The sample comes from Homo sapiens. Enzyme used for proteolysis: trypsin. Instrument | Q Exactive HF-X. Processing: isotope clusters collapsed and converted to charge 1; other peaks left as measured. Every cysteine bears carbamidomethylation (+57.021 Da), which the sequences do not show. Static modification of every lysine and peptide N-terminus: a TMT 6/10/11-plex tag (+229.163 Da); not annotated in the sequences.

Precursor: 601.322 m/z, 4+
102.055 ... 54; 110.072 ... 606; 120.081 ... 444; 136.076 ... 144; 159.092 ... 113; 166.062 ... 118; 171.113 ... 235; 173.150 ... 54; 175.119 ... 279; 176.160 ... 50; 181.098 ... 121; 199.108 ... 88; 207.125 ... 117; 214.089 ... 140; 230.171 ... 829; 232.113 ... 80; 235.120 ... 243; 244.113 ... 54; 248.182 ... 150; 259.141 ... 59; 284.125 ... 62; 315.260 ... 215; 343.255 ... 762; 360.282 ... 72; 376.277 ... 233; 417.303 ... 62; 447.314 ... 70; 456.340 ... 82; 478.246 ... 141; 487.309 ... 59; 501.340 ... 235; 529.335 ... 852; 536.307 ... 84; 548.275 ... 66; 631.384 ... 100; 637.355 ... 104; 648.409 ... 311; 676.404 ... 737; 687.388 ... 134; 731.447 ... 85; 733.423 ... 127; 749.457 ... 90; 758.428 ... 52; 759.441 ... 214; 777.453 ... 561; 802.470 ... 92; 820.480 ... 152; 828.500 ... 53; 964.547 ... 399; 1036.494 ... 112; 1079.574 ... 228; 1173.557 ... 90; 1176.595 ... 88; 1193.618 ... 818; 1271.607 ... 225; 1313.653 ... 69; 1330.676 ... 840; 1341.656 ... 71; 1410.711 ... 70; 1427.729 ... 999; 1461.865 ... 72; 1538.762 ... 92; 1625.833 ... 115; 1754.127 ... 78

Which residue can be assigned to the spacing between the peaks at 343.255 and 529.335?
Here the gap is 186.080, a match for tryptophan (W) with its residue mass of 186.079.

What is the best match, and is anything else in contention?
LWFTPTPHNDKEAMTR
Confidence: confident

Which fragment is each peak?
y1 175.119, y4 478.246, y6 964.547, y7 1079.574, y8 1193.618, y9 1330.676, y10 1427.729, y12 1625.833, b1 343.255, b2 529.335, b3 676.404, b4 777.453, y2-NH3 259.141, y8-NH3 1176.595, y9-NH3 1313.653, y10-NH3 1410.711, b4-H2O 759.441, a1 315.260, a2 501.340, a3 648.409, a4 749.457, internal TP-CO 171.113, internal TP-H2O 181.098, internal TP 199.108, internal PH-CO 207.125, internal PH 235.120, internal KE 487.309, E immonium 102.055, H immonium 110.072, F immonium 120.081, W immonium 159.092, cleaved tag 230.171

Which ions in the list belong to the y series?
y1, y4, y6, y7, y8, y9, y10 and y12.